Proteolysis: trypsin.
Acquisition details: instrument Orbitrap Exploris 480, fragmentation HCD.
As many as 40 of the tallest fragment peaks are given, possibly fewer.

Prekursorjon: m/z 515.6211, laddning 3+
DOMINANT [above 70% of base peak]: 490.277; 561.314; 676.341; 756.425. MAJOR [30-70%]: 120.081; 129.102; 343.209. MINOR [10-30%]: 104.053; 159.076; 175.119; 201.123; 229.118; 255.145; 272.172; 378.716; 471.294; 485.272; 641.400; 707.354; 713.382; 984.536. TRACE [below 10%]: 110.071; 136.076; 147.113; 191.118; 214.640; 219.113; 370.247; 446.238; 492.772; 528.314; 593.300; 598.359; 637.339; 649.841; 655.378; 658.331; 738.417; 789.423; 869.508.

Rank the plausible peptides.
TGIKAGIDIDAFAPR
Estimated confidence: confident

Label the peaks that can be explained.
immonium F 120.081, b2 159.076, y1 175.119, internal AF-CO 191.118, internal ID-CO 201.123, internal AF 219.113, internal ID 229.118, y2-NH3 255.145, y2 272.172, y3 343.209, internal GIKA 370.247, b8²⁺ 378.716, b5 471.294, y4 490.277, b10²⁺ 492.772, b6 528.314, y5 561.314, b13²⁺ 637.339, b7 641.400, y6-H2O 658.331, y6 676.341, b8-H2O 738.417, b8 756.425, y7 789.423, b9 869.508, b10 984.536